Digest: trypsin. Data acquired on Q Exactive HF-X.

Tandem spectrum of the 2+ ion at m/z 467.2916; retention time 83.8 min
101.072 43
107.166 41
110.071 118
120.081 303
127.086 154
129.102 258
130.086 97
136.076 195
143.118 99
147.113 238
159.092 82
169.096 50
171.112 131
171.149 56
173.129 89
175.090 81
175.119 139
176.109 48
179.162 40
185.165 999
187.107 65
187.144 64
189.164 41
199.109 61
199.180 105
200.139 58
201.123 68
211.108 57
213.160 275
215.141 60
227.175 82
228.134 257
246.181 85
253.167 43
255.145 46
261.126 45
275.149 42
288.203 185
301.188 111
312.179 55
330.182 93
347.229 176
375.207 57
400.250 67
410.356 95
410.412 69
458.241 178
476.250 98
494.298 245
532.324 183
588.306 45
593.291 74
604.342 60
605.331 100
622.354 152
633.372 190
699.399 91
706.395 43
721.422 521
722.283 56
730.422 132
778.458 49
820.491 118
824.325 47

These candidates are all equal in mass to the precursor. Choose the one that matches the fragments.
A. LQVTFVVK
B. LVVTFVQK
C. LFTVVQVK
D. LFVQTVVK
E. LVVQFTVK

Option: E; peptide: LVVQFTVK.

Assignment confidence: 0.99
Identified fragments:
185.17  a2
721.42  y6
120.08  imm(F)
213.16  b2
129.10  y1-H2O
228.13  internal VQ
494.30  y4
147.11  y1
347.23  y3
622.35  y5
820.49  y7
605.33  y5-NH3
476.25  internal VQFT
130.09  y1-NH3
173.13  internal TV-CO
246.18  y2
201.12  internal TV
604.34  y5-H2O
200.14  internal VQ-CO
101.07  imm(Q)